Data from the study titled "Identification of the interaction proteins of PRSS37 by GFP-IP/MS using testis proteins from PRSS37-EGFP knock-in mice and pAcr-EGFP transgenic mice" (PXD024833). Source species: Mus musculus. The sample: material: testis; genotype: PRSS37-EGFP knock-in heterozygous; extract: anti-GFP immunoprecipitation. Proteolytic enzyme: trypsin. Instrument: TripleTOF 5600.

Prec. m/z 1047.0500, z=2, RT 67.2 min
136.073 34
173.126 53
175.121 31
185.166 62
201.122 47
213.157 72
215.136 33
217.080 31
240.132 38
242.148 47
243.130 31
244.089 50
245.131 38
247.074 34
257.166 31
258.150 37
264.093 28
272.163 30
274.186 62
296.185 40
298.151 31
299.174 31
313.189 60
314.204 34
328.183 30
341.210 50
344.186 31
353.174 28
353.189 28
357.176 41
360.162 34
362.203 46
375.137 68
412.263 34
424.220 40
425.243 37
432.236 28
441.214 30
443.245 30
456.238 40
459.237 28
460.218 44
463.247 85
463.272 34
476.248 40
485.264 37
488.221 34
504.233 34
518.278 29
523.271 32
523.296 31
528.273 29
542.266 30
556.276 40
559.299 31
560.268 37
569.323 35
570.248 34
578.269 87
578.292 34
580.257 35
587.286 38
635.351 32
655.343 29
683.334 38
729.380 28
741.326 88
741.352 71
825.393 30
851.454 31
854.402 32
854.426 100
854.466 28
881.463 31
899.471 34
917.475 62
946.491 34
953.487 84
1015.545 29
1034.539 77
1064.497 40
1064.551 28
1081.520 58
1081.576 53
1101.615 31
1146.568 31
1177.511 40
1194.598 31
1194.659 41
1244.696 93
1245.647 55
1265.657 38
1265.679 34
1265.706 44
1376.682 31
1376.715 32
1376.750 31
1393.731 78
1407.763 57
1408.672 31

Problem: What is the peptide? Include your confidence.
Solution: VLMDQLQALQVLYDTSQK - 99%

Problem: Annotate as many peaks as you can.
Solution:
- 854.426: y7
- 578.269: y5
- 463.247: y4
- 953.487: y8
- 1393.731: y12
- 213.157: b2
- 741.352: y6
- 185.166: a2
- 313.189: internal LQA
- 362.203: y3
- 357.176: internal DQL
- 1194.659: y10
- 587.286: b5
- 683.334: b6-NH3
- 258.150: y2-NH3
- 560.268: y5-H2O
- 1265.679: y11
- 136.073: immonium Y
- 899.471: b8
- 570.248: b5-NH3
- 1376.715: y12-NH3
- 881.463: b8-H2O
- 344.186: y3-H2O
- 441.214: b4-H2O

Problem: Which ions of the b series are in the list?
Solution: b2, b5 and b8.